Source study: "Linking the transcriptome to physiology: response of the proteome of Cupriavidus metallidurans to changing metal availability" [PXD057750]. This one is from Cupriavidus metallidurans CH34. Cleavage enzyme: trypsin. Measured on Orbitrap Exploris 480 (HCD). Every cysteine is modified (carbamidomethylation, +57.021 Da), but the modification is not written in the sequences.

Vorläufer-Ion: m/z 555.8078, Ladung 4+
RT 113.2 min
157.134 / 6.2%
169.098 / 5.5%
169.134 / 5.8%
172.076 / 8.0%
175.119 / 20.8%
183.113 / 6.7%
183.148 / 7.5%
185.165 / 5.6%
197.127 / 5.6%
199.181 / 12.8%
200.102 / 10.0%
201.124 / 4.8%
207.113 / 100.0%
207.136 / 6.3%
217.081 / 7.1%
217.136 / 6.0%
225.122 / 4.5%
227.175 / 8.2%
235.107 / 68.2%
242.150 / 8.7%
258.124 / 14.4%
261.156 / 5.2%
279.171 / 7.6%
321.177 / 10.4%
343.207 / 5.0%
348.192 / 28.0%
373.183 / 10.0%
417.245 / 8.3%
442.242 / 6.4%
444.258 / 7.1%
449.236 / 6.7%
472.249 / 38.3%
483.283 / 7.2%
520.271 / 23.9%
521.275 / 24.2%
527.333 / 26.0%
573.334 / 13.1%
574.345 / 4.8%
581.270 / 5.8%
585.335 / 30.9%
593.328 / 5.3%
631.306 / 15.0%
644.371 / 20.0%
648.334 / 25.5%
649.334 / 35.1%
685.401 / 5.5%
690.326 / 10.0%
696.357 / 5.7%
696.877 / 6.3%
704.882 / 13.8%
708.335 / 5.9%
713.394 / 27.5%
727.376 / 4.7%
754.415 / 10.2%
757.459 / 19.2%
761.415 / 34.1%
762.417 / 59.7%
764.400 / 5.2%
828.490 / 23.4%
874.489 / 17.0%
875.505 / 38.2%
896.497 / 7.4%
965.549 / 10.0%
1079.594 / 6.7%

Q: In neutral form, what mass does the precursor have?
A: Evaluating 4 × (m/z − 1.00728) gives 2219.202 Da.

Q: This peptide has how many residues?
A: Residues: 20.

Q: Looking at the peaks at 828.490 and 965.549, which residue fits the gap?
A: Delta = 137.059; match: histidine (H) (residue mass 137.059).

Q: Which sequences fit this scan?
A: TRDVIQVSELNHAIAGVLER [99%]

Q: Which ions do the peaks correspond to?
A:
m/z 175.119: y1
m/z 242.150: int IAG
m/z 348.192: b6-H2O²⁺
m/z 373.183: b3
m/z 417.245: y3
m/z 444.258: a4
m/z 472.249: b4
m/z 483.283: y9²⁺
m/z 573.334: y5
m/z 585.335: b5
m/z 644.371: y6
m/z 685.401: a6
m/z 704.882: y13²⁺
m/z 713.394: b6
m/z 754.415: y14²⁺
m/z 757.459: y7
m/z 828.490: y8
m/z 965.549: y9
m/z 1079.594: y10

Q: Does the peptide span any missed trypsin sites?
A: 1 found, after R2.